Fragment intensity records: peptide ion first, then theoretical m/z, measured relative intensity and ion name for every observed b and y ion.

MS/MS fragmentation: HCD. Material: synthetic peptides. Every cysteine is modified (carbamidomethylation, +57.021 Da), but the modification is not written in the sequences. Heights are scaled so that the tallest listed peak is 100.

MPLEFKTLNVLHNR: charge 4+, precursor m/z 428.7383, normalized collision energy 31
175.119 20 y1
213.614 16 y3^2
229.101 2 b2
270.156 11 y4^2
289.162 27 y2
319.690 5 y5^2
342.185 5 b3
365.552 3 y9^3
376.712 12 y6^2
414.575 7 y10^3
426.221 100 y3
433.254 14 y7^2
457.589 2 y11^3
471.227 4 b4
483.778 22 y8^2
495.284 14 y12^3
527.635 64 y13^3
539.305 76 y4
547.825 30 y9^2
587.320 3 b10^2
621.359 37 y10^2
638.373 22 y5
685.881 46 y11^2
742.423 40 y12^2
752.416 39 y6
865.500 16 y7
966.548 25 y8
1094.643 4 y9

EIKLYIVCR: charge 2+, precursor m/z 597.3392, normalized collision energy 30
175.119 8 y1
335.150 7 y2
371.229 6 b3
434.218 20 y3
476.276 38 y7^2
484.313 12 b4
532.818 3 y8^2
547.302 38 y4
710.365 100 y5
823.449 71 y6
951.544 23 y7

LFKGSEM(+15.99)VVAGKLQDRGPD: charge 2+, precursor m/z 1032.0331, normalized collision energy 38
231.098 11 y2
261.160 10 b2
288.119 8 y3
444.220 82 y4
446.276 15 b4
533.308 6 b5
559.247 18 y5
578.309 4 y11^2
662.351 7 b6
687.306 15 y6
800.390 32 y7
809.386 5 b7
901.957 7 y17^2
928.485 15 y8
975.491 5 y18^2
985.506 78 y9
1056.543 100 y10
1155.612 84 y11
1254.680 42 y12
1401.715 5 y13

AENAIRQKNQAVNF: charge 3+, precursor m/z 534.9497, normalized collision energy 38
166.086 100 y1
201.087 82 b2
280.129 29 y2
315.130 38 b3
386.167 28 b4
392.209 3 b7^2
456.257 6 b8^2
513.278 20 b9^2
577.307 17 b10^2
612.826 16 b11^2
644.860 3 y11^2
655.352 20 b6
662.360 4 b12^2
701.881 6 y12^2
719.381 6 b13^2
783.411 21 b7
911.506 14 b8
1025.549 12 b9
1104.591 2 y9
1153.607 3 b10

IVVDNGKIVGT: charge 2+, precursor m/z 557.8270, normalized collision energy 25
120.066 32 y1
177.087 22 y2
213.160 98 b2
276.155 3 y3
312.228 20 b3
427.255 7 b4
451.751 23 y9^2
469.787 8 b9^2
498.298 3 b10^2
501.285 7 y10^2
541.298 3 b5
574.356 9 y6
688.399 12 y7
726.414 16 b7
803.426 34 y8
839.499 13 b8
902.494 100 y9
938.567 19 b9
995.588 7 b10
1001.563 7 y10